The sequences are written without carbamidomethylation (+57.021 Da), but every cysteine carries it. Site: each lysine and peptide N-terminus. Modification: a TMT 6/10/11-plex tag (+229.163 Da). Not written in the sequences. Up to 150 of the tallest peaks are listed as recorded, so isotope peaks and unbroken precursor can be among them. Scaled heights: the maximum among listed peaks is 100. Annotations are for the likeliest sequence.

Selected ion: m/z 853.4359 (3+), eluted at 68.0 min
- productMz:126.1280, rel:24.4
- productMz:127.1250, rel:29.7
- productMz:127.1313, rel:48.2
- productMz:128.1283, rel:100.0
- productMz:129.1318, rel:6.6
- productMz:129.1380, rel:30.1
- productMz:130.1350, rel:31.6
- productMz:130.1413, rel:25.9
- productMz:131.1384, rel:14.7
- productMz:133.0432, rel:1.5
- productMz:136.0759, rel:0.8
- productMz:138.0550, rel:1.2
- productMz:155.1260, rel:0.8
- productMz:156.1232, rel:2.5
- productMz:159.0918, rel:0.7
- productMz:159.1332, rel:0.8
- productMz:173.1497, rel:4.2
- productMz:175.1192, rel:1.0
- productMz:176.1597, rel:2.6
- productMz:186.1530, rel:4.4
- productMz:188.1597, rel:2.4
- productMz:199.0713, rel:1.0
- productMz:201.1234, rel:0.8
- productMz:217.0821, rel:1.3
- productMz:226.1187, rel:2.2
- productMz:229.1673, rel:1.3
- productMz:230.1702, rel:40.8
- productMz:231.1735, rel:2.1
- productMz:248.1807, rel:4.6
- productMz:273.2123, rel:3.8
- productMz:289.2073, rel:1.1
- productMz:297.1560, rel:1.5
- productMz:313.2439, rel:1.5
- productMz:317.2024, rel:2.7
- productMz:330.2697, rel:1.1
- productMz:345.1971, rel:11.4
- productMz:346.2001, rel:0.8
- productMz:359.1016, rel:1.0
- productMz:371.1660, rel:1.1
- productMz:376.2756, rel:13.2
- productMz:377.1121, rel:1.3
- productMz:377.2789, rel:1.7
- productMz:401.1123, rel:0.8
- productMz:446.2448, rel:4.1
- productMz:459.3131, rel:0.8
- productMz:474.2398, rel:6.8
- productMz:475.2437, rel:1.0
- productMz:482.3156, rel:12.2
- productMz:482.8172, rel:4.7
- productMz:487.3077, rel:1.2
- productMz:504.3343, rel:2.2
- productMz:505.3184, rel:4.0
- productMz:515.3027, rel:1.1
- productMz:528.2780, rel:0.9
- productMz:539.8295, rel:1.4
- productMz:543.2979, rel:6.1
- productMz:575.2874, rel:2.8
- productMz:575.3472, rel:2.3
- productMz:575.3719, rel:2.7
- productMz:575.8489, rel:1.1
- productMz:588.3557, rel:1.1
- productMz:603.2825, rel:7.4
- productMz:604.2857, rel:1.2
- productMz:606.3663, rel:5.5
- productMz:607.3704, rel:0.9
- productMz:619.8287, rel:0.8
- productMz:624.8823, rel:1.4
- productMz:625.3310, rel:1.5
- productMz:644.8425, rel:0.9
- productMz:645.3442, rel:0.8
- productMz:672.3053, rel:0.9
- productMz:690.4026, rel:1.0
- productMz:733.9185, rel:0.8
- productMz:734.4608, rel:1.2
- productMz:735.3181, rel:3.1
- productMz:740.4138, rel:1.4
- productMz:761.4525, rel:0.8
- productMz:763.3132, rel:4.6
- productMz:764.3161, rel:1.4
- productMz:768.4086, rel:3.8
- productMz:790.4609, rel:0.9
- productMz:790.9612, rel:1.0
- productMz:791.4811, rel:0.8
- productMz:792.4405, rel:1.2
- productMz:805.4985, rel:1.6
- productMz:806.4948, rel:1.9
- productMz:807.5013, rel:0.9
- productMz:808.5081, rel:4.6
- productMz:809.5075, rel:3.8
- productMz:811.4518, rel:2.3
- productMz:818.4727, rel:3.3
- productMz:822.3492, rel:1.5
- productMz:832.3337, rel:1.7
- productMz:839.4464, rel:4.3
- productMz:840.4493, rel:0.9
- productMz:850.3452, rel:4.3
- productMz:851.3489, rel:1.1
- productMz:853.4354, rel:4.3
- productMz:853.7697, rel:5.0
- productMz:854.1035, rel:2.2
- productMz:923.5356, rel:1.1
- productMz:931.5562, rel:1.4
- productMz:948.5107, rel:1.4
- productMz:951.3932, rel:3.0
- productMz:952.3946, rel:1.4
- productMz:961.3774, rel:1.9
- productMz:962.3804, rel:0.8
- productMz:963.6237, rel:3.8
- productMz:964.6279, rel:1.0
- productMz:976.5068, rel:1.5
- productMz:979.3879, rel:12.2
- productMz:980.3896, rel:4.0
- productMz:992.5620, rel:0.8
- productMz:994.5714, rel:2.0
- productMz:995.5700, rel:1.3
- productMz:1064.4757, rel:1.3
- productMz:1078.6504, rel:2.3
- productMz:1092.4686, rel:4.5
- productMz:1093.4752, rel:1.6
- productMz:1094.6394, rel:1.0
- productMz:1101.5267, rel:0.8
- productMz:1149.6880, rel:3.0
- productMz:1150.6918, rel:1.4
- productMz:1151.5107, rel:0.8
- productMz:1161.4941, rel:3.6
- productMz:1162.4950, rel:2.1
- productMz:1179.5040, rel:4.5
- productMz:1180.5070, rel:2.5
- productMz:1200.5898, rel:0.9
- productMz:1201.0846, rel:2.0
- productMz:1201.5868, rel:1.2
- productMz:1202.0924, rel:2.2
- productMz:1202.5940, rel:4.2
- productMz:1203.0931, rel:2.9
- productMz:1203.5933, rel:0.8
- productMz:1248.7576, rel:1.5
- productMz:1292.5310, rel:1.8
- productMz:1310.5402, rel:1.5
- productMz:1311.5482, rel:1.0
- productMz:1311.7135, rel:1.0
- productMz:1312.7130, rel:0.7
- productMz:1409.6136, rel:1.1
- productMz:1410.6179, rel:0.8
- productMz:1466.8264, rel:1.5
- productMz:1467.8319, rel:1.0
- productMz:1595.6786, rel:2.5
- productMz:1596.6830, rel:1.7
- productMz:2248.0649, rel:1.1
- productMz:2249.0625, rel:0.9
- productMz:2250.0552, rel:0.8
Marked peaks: 126.13 reporter ion, 127.13 reporter ion, 127.13 reporter ion, 128.13 reporter ion, 129.13 reporter ion, 129.14 reporter ion, 130.14 reporter ion, 130.14 reporter ion, 131.14 reporter ion, 133.04 imm(C(cam)), 199.07 internal SE-H2O, 201.12 internal LS, 217.08 internal SE, 230.17 whole tag, 231.17 whole tag+i, 317.20 a1, 345.20 b1, 346.20 b1+i, 359.10 internal ECS-H2O, 376.28 y1, 377.11 internal ECS, 377.28 y1+i, 446.24 a2, 459.31 internal KT, 474.24 b2, 475.24 b2+i, 482.32 y4(2+), 482.82 y4(2+)+i, 487.31 y2-H2O, 505.32 y2, 539.83 y5(2+), 575.29 a3, 575.35 y6(2+), 575.85 y6(2+)+i, 588.36 y3-H2O, 603.28 b3, 604.29 b3+i, 606.37 y3, 607.37 y3+i, 624.88 y7(2+), 690.40 y8(2+), 733.92 y9(2+), 735.32 a4, 763.31 b4, 764.32 b4+i, 790.46 y10(2+), 790.96 y10(2+)+i, 822.35 a5, 832.33 b5-H2O, 850.35 b5, 851.35 b5+i, 853.44 prec(3+), 853.77 prec(3+)+i, 854.10 prec(3+)+2i, 951.39 a6, 952.39 a6+i, 961.38 b6-H2O, 962.38 b6-H2O+i, 963.62 y4, 964.63 y4+i, 979.39 b6, 980.39 b6+i, 1064.48 a7, 1078.65 y5, 1092.47 b7, 1093.48 b7+i, 1149.69 y6, 1150.69 y6+i, 1151.51 a8, 1161.49 b8-H2O, 1162.50 b8-H2O+i, 1179.50 b8, 1180.51 b8+i, 1248.76 y7, 1292.53 b9-H2O, 1310.54 b9, 1311.55 b9+i, 1409.61 b10, 1410.62 b10+i, 1466.83 y9, 1467.83 y9+i, 1595.68 b12, 1596.68 b12+i
Best candidate: DEECSELSMVADKTEK
How sure: 0.99
Chemical formula: C98[13C]12H183N22[15N]3O39S2
Share of listed intensity explained: 82%
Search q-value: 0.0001
Observed mass: 2557.286 Da
Order not fixed by the main ion series: none

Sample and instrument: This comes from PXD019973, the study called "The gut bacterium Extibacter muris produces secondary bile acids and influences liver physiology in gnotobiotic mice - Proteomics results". Sample source (organism): Mus musculus. Conditions of this sample: material: liver. For digestion, trypsin was used. Run on Q Exactive HF.